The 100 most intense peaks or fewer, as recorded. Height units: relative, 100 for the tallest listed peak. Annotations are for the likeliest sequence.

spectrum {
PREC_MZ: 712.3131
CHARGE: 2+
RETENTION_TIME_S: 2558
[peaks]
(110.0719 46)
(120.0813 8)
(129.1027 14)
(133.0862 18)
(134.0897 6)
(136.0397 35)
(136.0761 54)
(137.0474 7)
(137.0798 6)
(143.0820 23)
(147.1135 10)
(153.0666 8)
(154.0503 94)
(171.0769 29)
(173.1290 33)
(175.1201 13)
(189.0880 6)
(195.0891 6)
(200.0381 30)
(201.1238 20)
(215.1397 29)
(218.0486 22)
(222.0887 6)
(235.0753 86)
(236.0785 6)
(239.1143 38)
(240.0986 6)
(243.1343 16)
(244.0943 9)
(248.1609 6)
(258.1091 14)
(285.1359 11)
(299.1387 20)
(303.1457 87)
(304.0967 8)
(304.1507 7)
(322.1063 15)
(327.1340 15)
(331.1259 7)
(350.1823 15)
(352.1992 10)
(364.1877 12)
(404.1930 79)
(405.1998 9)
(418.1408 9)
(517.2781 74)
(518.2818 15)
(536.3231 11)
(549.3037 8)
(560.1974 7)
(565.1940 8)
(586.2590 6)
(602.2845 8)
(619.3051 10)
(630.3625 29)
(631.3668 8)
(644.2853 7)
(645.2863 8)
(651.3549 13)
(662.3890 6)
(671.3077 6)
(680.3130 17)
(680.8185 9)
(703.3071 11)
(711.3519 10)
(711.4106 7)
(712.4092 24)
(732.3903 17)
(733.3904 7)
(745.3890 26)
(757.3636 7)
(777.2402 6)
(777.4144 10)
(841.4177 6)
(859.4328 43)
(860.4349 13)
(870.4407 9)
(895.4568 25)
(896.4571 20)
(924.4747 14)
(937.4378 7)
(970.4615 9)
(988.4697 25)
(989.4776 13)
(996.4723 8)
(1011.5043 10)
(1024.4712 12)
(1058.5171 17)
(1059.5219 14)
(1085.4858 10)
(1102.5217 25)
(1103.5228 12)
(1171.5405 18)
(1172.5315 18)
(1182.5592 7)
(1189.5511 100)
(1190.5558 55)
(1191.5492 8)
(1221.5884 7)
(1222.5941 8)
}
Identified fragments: [(303.1457, "y2 +HF"), (404.1930, "y3 +T"), (517.2781, "y4 +I"), (630.3625, "y5 +I"), (745.3890, "y6 +D"), (859.4328, "y7 +N"), (988.4697, "y8 +E"), (1102.5217, "y9 +N"), (1189.5511, "y10 +S"), (235.0753, "b2 +SM(ox)"), (322.1063, "b3 +S"), (565.1940, "b5 +NE"), (285.1359, "y2-18"), (841.4177, "y7-18"), (970.4615, "y8-18"), (1085.4858, "y9-17"), (1171.5405, "y10-18"), (1172.5315, "y10-17"), (171.0769, "b2-64"), (258.1091, "b3-64"), (304.0967, "b3-18"), (418.1408, "b4-18"), (777.2402, "b7-17"), (680.3130, "precursor-64^2+"), (703.3071, "precursor-18^2+"), (215.1397, "internal IT"), (239.1143, "internal TH"), (244.0943, "internal NE"), (331.1259, "internal SNE"), (352.1992, "internal ITH"), (110.0719, "immonium H"), (120.0813, "immonium F"), (236.0785, "b2 isotope"), (304.1507, "y2 isotope"), (405.1998, "y3 isotope"), (518.2818, "y4 isotope"), (631.3668, "y5 isotope"), (680.8185, "precursor-64^2+ isotope"), (860.4349, "y7 isotope"), (989.4776, "y8 isotope"), (1103.5228, "y9 isotope"), (1190.5558, "y10 isotope"), (1191.5492, "y10 2nd isotope")]
Putative peptide: SM(ox)SNENDIITHF
Confidence in the match: 0.99
PTMs: oxidation on M2 | Elemental formula: C59H90N16O23S | Theoretical neutral mass: 1422.6085 Da | Precursor mass error: +2.2 ppm | Explained intensity: 56% | Protein: Mediator of RNA polymerase II transcription subunit 23 (MED23, Q9ULK4) | Location: 769-780 | Taxon: Homo sapiens | Neutral mass: 1422.612 Da | Order not fixed by the main ion series: S1-M2, H11-F12

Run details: The sample comes from Homo sapiens. The method of fragmentation was HCD.